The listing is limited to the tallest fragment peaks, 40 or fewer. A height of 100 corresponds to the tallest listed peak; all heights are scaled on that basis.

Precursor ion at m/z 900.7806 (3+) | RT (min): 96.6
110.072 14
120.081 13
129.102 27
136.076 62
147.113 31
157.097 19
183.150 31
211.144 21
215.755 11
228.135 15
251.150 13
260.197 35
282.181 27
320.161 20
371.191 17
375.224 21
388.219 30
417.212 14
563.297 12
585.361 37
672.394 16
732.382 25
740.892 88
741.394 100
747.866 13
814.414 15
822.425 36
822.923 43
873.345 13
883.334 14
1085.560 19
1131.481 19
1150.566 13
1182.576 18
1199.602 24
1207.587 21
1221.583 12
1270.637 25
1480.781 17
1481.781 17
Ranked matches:
1) HLVGGERDPMNLFAFGDVDGAGINAK 0.50
2) another sequence or form 0.50
Observed mass: 2699.320 Da
Peak assignments: y1 at 147.11, b2 at 251.15, y1-18 at 129.10, b7-17 at 732.38, imm(H) at 110.07, imm(F) at 120.08

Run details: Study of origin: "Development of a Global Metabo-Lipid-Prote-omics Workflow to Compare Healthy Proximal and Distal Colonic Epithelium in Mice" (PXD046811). The analysed material came from Mus musculus. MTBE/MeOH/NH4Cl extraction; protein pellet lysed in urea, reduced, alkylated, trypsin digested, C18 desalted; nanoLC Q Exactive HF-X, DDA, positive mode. The sample: genotype: wild type; health: healthy. Digestion of the proteins employed trypsin. Instrument used: Q Exactive HF-X. Fragmentation used: HCD.